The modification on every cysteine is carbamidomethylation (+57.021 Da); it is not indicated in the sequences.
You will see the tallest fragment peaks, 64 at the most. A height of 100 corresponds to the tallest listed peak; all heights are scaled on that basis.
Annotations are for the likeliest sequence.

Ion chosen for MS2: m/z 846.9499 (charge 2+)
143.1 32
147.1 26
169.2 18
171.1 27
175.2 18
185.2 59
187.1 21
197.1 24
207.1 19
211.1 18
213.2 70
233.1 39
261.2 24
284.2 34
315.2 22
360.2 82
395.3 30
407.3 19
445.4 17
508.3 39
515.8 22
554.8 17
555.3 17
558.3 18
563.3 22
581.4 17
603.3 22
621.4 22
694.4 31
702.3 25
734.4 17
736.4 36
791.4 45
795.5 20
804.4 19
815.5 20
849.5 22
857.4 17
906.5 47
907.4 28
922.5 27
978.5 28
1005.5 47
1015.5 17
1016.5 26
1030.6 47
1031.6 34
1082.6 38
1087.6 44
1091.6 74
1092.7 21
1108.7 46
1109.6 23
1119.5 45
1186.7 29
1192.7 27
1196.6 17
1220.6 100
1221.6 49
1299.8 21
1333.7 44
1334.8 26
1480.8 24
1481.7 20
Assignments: [(147.1, "y1 +K"), (508.3, "y4 +MDD"), (621.4, "y5 +L"), (734.4, "y6 +L"), (791.4, "y7 +G"), (906.5, "y8 +D"), (1005.5, "y9 +V"), (1119.5, "y10 +N"), (1220.6, "y11 +T"), (1333.7, "y12 +I"), (1480.8, "y13 +F"), (213.2, "b2 +VL"), (360.2, "b3 +F"), (603.3, "y5-18"), (1299.8, "b12-17"), (185.2, "a2"), (445.4, "a4"), (907.4, "y8 iso1"), (1221.6, "y11 iso1"), (1334.8, "y12 iso1"), (1481.7, "y13 iso1")]
Candidate peptides: {"VLFITNVDGLLMDDK": "high"}
Mods: none
Elemental formula: C76H125N17O24S
Monoisotopic mass: 1691.8804 Da
Mass error: +2.9 ppm
Backbone bonds with an ion: 11 of 14
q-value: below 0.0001
From protein: Putative [LysW]-aminoadipate/[LysW]-glutamate kinase (lysZ, A9A1K7)
Position in protein: 188-202
Precursor neutral mass: 1691.885 Da
Residues the ladder does not order: V1-L2, M12-D14

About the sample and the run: The sample originates from Nitrosopumilus maritimus SCM1. The study asks how growth temperature and iron availability interact to shape iron requirements and iron use efficiency in the marine ammonia-oxidizing archaeon Nitrosopumilus maritimus SCM1. Cultures were grown at 23, 27 and 32 °C under low-iron (250 nM) and high-iron (1.25 µM) conditions, and whole-cell proteomes were compared. The proteins underwent trypsin digestion. MS instrument: Orbitrap Fusion. Expect fragment mass errors of up to 0.5 m/z.